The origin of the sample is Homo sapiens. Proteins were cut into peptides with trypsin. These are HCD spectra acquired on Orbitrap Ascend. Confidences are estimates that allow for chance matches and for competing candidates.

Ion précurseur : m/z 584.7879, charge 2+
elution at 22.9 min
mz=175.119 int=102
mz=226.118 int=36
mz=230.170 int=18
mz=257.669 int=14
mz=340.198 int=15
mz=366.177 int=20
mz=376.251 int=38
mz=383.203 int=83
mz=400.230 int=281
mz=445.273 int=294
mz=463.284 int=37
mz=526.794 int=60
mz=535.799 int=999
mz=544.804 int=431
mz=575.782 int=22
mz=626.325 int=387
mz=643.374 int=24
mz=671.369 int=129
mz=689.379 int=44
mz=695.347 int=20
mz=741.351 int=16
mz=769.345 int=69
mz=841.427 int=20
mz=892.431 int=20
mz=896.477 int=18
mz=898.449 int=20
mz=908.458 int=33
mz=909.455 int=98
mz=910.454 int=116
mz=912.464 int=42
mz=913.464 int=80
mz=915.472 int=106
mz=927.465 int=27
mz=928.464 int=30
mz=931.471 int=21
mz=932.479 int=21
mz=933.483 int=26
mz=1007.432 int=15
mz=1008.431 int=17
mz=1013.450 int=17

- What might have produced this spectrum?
  [TMTpro]-AS[Phospho]PEPQR
Conf.: very high
Could also be: none in contention

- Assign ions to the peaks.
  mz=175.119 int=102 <y1>
mz=226.118 int=36 <int(PQ)>
mz=230.170 int=18 <none>
mz=257.669 int=14 <none>
mz=340.198 int=15 <none>
mz=366.177 int=20 <none>
mz=376.251 int=38 <b1>
mz=383.203 int=83 <y3-NH3>
mz=400.230 int=281 <y3>
mz=445.273 int=294 <b2-H3PO4>
mz=463.284 int=37 <none>
mz=526.794 int=60 <none>
mz=535.799 int=999 <prec-H3PO4++>
mz=544.804 int=431 <none>
mz=575.782 int=22 <prec-H2O++>
mz=626.325 int=387 <y5>
mz=643.374 int=24 <none>
mz=671.369 int=129 <b4-H3PO4>
mz=689.379 int=44 <none>
mz=695.347 int=20 <y6-H3PO4>
mz=741.351 int=16 <a4>
mz=769.345 int=69 <b4>
mz=841.427 int=20 <none>
mz=892.431 int=20 <none>
mz=896.477 int=18 <b6-H3PO4>
mz=898.449 int=20 <none>
mz=908.458 int=33 <none>
mz=909.455 int=98 <none>
mz=910.454 int=116 <none>
mz=912.464 int=42 <none>
mz=913.464 int=80 <none>
mz=915.472 int=106 <none>
mz=927.465 int=27 <none>
mz=928.464 int=30 <none>
mz=931.471 int=21 <none>
mz=932.479 int=21 <none>
mz=933.483 int=26 <none>
mz=1007.432 int=15 <none>
mz=1008.431 int=17 <none>
mz=1013.450 int=17 <none>

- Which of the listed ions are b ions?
  b1 and b4.

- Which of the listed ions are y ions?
  y1, y3 and y5.

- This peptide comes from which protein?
  Large proline-rich protein BAG6 (BAG6, P46379), residues 963 to 969.